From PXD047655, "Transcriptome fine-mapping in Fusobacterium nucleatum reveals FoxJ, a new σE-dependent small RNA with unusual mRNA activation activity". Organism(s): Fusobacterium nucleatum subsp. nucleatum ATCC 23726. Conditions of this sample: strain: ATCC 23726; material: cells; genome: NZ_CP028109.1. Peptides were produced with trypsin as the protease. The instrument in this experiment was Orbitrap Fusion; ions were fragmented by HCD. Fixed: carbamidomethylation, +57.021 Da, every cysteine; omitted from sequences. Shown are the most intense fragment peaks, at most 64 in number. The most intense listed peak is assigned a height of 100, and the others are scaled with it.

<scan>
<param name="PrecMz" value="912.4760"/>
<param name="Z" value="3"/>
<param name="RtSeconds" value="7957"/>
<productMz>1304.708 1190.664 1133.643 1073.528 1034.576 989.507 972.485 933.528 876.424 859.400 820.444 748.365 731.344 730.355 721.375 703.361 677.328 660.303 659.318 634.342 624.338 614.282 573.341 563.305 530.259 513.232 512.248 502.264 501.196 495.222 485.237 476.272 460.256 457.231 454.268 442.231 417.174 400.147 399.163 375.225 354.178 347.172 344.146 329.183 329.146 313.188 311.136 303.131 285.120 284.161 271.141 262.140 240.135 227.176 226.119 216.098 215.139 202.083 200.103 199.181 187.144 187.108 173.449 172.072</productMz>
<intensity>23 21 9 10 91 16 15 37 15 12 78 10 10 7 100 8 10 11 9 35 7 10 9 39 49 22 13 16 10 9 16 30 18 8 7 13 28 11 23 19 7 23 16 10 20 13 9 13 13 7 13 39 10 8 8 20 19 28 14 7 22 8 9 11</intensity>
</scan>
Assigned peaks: 172.072 internal NG; 187.108 internal VS; 187.144 internal TL-28; 199.181 internal LI-28; 200.103 internal AQ; 202.083 b_2; 215.139 internal TL; 216.098 internal NT; 227.176 internal LI; 262.140 y_2; 271.141 internal VNG; 285.120 b_3-18; 303.131 b_3; 313.188 internal AQL; 329.146 internal DVN; 329.183 internal TNI; 344.146 internal IDD; 347.172 internal FAQ; 375.225 y_3; 399.163 b_4-18; 400.147 b_4-17; 417.174 b_4; 457.231 internal LIDD; 460.256 internal IFAQ; 476.272 y_4; 502.264 a_5; 512.248 b_5-18; 513.232 b_5-17; 530.259 b_5; 563.305 y_5; 634.342 y_6; 659.318 b_6-18; 660.303 b_6-17; 677.328 b_6; 703.361 y_7-18; 721.375 y_7; 730.355 b_7-18; 731.344 b_7-17; 748.365 b_7; 820.444 y_8; 859.400 b_8-17; 876.424 b_8; 933.528 y_9; 972.485 b_9-17; 989.507 b_9; 1034.576 y_10; 1133.643 y_11; 1190.664 y_12; 1304.708 y_13
Likeliest peptide: SNTNIFAQLIDDVNGVTLVSASTIDK, probability 99%
PTMs: none; Theoretical neutral mass: 2734.4025 Da; Matched intensity: 88%; Cleavages seen: 20 of 25; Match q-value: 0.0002; Source protein: Large ribosomal subunit protein uL18 (rplR, Q8RIH2); Position in protein: 36-61; Taxon: Fusobacterium nucleatum; Residues whose order the peaks leave open: S1-N2, I10-V13, D25-K26